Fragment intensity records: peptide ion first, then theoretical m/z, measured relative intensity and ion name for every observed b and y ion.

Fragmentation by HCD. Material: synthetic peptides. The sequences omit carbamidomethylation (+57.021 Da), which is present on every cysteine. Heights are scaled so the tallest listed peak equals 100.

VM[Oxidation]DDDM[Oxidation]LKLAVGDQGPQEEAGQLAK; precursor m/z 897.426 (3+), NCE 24
147.113|14 = y(1),218.150|26 = y(2),247.111|35 = b(2),331.234|20 = y(3),362.138|13 = b(3),459.293|6 = y(4),477.165|10 = b(4),490.707|4 = b(8)(2+),
516.314|29 = y(5),535.777|100 = y(10)(2+),547.249|15 = b(9)(2+),564.288|55 = y(11)(2+),582.767|36 = b(10)(2+),587.351|30 = y(6),592.192|7 = b(5),628.318|25 = y(12)(2+),
632.302|17 = b(11)(2+),660.812|3 = b(12)(2+),685.831|9 = y(13)(2+),714.342|20 = y(14)(2+),716.394|36 = y(7),718.326|21 = b(13)(2+),739.227|5 = b(6),763.876|28 = y(15)(2+),
782.355|30 = b(14)(2+),799.394|14 = y(16)(2+),810.866|24 = b(15)(2+),845.436|33 = y(8),852.311|18 = b(7),855.936|6 = y(17)(2+),859.392|6 = b(16)(2+),919.984|17 = y(18)(2+),
923.422|5 = b(17)(2+),973.495|14 = y(9),976.526|8 = y(19)(2+),980.406|9 = b(8),987.943|6 = b(18)(2+),1050.044|7 = y(20)(2+),1052.464|7 = b(19)(2+),1070.548|65 = y(10),
1093.490|13 = b(9),1107.557|6 = y(21)(2+),1127.569|94 = y(11),1164.527|26 = b(10),1165.071|8 = y(22)(2+),1180.523|8 = b(22)(2+),1222.584|61 = y(23)(2+),1237.065|6 = b(23)(2+),
1255.628|14 = y(12),1263.596|31 = b(11),1320.617|6 = b(12),1370.655|7 = y(13),1427.676|36 = y(14),1435.644|13 = b(13),1526.745|7 = y(15),1563.703|10 = b(14),
1620.724|12 = b(15)

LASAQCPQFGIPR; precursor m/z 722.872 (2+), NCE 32
175.119|22 = y(1),185.128|30 = b(2),272.172|48 = y(2),343.198|7 = b(4),385.256|5 = y(3),407.732|7 = y(7)(2+),442.277|21 = y(4),471.256|8 = b(5),
487.747|7 = y(8)(2+),587.295|4 = y(10)(2+),589.346|11 = y(5),631.287|5 = b(6),717.404|6 = y(6),814.457|100 = y(7),974.488|51 = y(8),1102.546|22 = y(9),
1173.572|12 = b(11),1173.583|12 = y(10),1260.615|19 = y(11)

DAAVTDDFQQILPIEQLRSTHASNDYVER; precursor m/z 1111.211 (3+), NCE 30
175.119|16 = y(1),187.071|24 = b(2),258.108|53 = b(3),357.177|24 = b(4),566.293|14 = y(4),838.411|9 = y(14)(2+),902.932|11 = y(15)(2+),1008.001|100 = y(17)(2+),
1064.543|55 = y(18)(2+),1121.085|31 = y(19)(2+),1121.571|28 = b(20)(2+),1185.114|39 = y(20)(2+),1249.143|18 = y(21)(2+),1322.677|17 = y(22)(2+),1380.191|14 = y(23)(2+),1488.228|33 = y(25)(2+),
1537.763|10 = y(26)(2+)

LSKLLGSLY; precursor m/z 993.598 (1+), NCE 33
182.081|2 = y(1),201.123|8 = b(2),295.165|7 = y(2),329.218|33 = b(3),442.302|100 = b(4),552.303|5 = y(5),555.386|36 = b(5),612.408|24 = b(6),
665.387|4 = y(6),699.440|23 = b(7),793.482|10 = y(7),812.524|13 = b(8),880.514|4 = y(8)

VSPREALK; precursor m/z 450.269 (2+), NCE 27
147.113|50 = y(1),187.108|38 = b(2),260.197|9 = y(2),320.674|2 = b(6)(2+),331.234|7 = y(3),357.219|78 = y(6)(2+),400.735|51 = y(7)(2+),440.262|5 = b(4),
569.304|11 = b(5),640.341|24 = b(6),713.430|100 = y(6),753.425|87 = b(7),800.462|32 = y(7)

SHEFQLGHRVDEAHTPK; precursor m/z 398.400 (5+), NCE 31
147.113|32 = y(1),225.098|100 = b(2),241.640|8 = y(4)(2+),244.166|62 = y(2),251.108|1 = b(4)(2+),277.158|5 = y(5)(2+),345.213|13 = y(3),354.141|86 = b(3),
397.207|15 = y(10)(3+),397.872|4 = b(10)(3+),416.214|24 = y(11)(3+),436.214|2 = b(11)(3+),453.909|9 = y(12)(3+),482.272|3 = y(4),501.209|36 = b(4),526.778|4 = y(9)(2+),
623.818|9 = y(11)(2+),629.268|13 = b(5),682.352|4 = y(6),718.339|2 = b(12)(2+)

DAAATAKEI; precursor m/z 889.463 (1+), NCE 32
187.071|32 = b(2),258.108|100 = b(3),329.146|65 = b(4),389.239|66 = y(3),460.277|28 = y(4),501.230|16 = b(6),561.324|16 = y(5),632.361|12 = y(6),
758.368|99 = b(8)

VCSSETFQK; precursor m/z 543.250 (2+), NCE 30
147.113|18 = y(1),260.106|37 = b(2),275.171|9 = y(2),347.138|3 = b(3),422.240|8 = y(3),493.716|29 = y(8)(2+),523.287|13 = y(4),652.330|7 = y(5),
739.362|20 = y(6),826.394|100 = y(7),986.425|26 = y(8)

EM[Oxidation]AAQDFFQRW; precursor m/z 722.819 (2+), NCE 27
205.097|8 = y(1),277.085|34 = b(2),348.122|25 = b(3),361.198|36 = y(2),419.159|13 = b(4),489.257|34 = y(3),513.743|4 = y(7)(2+),547.218|3 = b(5),
549.262|1 = y(8)(2+),584.780|3 = y(9)(2+),620.774|5 = b(10)(2+),636.325|55 = y(4),658.298|2 = y(10)(2+),662.245|4 = b(6),783.394|56 = y(5),809.313|2 = b(7),
898.421|100 = y(6),956.382|2 = b(8),1026.479|95 = y(7),1097.516|57 = y(8),1168.553|86 = y(9),1240.542|2 = b(10)

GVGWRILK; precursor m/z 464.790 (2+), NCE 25
147.113|30 = y(1),157.097|32 = b(2),214.119|4 = b(3),260.197|7 = y(2),335.195|2 = b(6)(2+),358.234|4 = y(5)(2+),373.281|2 = y(3),386.745|49 = y(6)(2+),
391.737|3 = b(7)(2+),400.198|1 = b(4),436.279|12 = y(7)(2+),529.382|8 = y(4),556.299|6 = b(5),669.383|14 = b(6),715.461|9 = y(5),772.483|100 = y(6),
782.467|42 = b(7)

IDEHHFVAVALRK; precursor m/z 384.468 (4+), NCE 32
147.113|3 = y(1),208.653|1 = y(3)(2+),229.118|4 = b(2),244.171|8 = y(4)(2+),293.705|8 = y(5)(2+),303.214|6 = y(2),316.643|2 = b(5)(2+),317.156|1 = b(8)(3+),
329.224|5 = y(6)(2+),358.161|1 = b(3),378.758|2 = y(7)(2+),390.177|4 = b(6)(2+),393.237|1 = y(10)(3+),416.298|25 = y(3),439.711|3 = b(7)(2+),452.292|2 = y(8)(2+),
474.593|2 = y(12)(3+),475.230|2 = b(8)(2+),487.335|100 = y(4),495.220|1 = b(4),520.822|4 = y(9)(2+),586.404|50 = y(5),589.351|2 = y(10)(2+),632.279|7 = b(5),
657.441|75 = y(6),756.509|13 = y(7),779.347|2 = b(6),878.416|1 = b(7),903.577|6 = y(8),949.453|1 = b(8),1040.636|1 = y(9)